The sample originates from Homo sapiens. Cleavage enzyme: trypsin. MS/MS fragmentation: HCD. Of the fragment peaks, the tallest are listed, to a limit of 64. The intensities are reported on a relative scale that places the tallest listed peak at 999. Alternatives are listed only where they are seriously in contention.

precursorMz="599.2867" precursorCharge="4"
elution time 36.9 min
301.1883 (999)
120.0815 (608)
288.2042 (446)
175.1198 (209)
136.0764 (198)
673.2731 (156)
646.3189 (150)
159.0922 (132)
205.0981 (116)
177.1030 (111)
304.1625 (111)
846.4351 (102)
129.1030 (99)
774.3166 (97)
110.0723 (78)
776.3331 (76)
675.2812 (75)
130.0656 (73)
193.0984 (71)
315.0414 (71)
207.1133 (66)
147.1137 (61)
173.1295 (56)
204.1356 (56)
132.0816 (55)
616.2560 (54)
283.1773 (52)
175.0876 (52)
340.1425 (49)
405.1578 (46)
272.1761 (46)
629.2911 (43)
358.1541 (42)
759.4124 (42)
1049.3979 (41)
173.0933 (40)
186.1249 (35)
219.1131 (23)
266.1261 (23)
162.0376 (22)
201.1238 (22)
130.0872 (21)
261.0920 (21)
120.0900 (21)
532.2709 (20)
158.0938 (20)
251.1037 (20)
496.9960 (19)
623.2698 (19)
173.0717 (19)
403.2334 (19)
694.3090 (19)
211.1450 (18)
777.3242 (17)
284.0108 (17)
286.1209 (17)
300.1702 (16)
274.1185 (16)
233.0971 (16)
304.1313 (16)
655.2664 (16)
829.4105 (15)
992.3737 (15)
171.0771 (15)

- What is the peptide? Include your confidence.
  GYHQHAYDGKDYISLNEDLR
Confidence in the match: 0.99

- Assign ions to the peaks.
    110.0723 immonium H
  136.0764 immonium Y
  158.0938 y1-NH3
  175.1198 y1
  193.0984 a2
  288.2042 y2
  340.1425 b3-H2O
  358.1541 b3
  403.2334 y3
  532.2709 y4
  623.2698 b5
  629.2911 y5-NH3
  646.3189 y5
  694.3090 b6
  759.4124 y6
  829.4105 y7-NH3
  846.4351 y7

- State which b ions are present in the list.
  b3, b5 and b6.

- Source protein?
  HLA class I histocompatibility antigen, alpha chain F (HLA-F, P30511), residues 133 to 152.

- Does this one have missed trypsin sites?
  1 in total, after K10.